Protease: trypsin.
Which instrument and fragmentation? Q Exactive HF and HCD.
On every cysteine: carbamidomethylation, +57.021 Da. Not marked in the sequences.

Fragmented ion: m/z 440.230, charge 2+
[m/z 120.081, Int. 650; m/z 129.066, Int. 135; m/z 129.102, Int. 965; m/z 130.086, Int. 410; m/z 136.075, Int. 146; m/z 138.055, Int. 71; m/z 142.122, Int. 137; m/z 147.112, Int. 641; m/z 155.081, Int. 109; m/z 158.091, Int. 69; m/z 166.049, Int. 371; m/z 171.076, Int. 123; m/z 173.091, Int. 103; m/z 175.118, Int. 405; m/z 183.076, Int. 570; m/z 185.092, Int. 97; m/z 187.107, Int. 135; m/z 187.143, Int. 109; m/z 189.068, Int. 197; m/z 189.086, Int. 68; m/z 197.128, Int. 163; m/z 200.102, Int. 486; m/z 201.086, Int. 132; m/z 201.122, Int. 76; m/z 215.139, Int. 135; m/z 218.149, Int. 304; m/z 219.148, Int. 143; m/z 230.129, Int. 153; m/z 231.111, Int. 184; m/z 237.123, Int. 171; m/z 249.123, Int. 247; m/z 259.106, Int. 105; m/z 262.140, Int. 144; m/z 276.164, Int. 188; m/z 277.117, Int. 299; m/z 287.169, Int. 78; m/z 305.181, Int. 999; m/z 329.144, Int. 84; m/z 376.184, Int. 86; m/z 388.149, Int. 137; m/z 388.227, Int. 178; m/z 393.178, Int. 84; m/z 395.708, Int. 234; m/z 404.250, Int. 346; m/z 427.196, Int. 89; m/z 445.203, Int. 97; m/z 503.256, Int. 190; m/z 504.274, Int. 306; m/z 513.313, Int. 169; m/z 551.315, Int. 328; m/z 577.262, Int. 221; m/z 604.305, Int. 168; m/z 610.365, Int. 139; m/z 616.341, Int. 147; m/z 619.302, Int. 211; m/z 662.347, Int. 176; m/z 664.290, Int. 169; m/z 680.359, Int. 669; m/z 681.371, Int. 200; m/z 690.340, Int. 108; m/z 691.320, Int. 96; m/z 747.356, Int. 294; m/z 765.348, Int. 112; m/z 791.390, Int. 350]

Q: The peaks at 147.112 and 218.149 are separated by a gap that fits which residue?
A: The difference is 71.037, which corresponds to alanine (A), residue mass 71.037.

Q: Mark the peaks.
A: 147.112 is y1 +K | 218.149 is y2 +A | 305.181 is y3 +S | 404.250 is y4 +V | 551.315 is y5 +F | 276.164 is y5++ | 680.359 is y6 +E | 200.102 is b2 +AQ | 329.144 is b3 +E | 129.102 is y1-H2O | 130.086 is y1-NH3 | 201.122 is y2-NH3 | 287.169 is y3-H2O | 662.347 is y6-H2O | 791.390 is y7-NH3 | 395.708 is y7-H2O++ | 183.076 is b2-NH3 | 187.107 is internal-VS | 249.123 is internal-EF-CO | 259.106 is internal-EF-H2O | 277.117 is internal-EF | 376.184 is internal-EFV | 120.081 is imm F

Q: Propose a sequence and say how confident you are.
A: AQEFVSAK (firm)

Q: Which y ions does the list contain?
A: y1, y2, y3, y4, y5 and y6.